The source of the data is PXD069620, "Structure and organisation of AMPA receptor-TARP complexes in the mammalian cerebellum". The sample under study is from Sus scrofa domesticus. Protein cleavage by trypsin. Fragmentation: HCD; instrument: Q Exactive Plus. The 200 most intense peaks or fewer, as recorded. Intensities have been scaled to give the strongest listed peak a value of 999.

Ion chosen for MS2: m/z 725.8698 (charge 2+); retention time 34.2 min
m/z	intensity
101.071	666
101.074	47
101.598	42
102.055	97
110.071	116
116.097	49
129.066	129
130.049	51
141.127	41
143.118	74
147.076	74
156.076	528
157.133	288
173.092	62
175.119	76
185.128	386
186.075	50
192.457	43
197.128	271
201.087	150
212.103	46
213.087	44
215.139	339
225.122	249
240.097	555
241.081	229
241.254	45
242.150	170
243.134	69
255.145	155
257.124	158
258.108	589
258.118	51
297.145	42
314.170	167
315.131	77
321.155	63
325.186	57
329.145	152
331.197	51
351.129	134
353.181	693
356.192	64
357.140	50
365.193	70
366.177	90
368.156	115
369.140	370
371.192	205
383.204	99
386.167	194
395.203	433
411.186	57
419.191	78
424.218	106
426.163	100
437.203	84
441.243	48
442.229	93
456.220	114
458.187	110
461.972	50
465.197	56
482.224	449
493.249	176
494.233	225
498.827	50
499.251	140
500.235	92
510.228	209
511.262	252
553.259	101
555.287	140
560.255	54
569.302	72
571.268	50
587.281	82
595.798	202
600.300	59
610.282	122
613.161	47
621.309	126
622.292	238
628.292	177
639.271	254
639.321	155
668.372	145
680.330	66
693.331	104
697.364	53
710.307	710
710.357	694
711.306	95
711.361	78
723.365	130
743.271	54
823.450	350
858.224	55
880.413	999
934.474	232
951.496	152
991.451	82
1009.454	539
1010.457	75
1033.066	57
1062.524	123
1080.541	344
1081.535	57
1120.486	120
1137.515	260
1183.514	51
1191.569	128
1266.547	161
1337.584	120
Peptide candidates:
#1 ELQEQLAQQQVH, 99%
Modified residues: none | Calculated monoisotopic mass: 1449.7212 Da | Precursor error: +2.6 ppm | Bonds covered: 10 of 11 | Residues whose order the peaks leave open: E1-L2
Identified fragments: 156.076 is y_1, 255.145 is y_2, 383.204 is y_3, 511.262 is y_4, 639.321 is y_5, 710.357 is y_6, 951.496 is y_8, 1080.541 is y_9, 243.134 is b_2, 371.192 is b_3, 500.235 is b_4, 628.292 is b_5, 365.193 is y_3-18, 366.177 is y_3-17, 493.249 is y_4-18, 494.233 is y_4-17, 622.292 is y_5-17, 693.331 is y_6-17, 934.474 is y_8-17, 1062.524 is y_9-18, 1191.569 is y_10-17, 595.798 is y_10-18^2, 225.122 is b_2-18, 353.181 is b_3-18, 482.224 is b_4-18, 610.282 is b_5-18, 723.365 is b_6-18, 102.055 is a_1, 215.139 is a_2, 600.300 is a_5, 356.192 is int(QQV), 368.156 is int(QEQ-18), 386.167 is int(QEQ), 441.243 is int(QLAQ), 442.229 is int(EQLA), 456.220 is int(AQQQ), 499.251 is int(LQEQ), 101.071 is immonium Q, 110.071 is immonium H, 711.361 is y_6+i, 1081.535 is y_9+i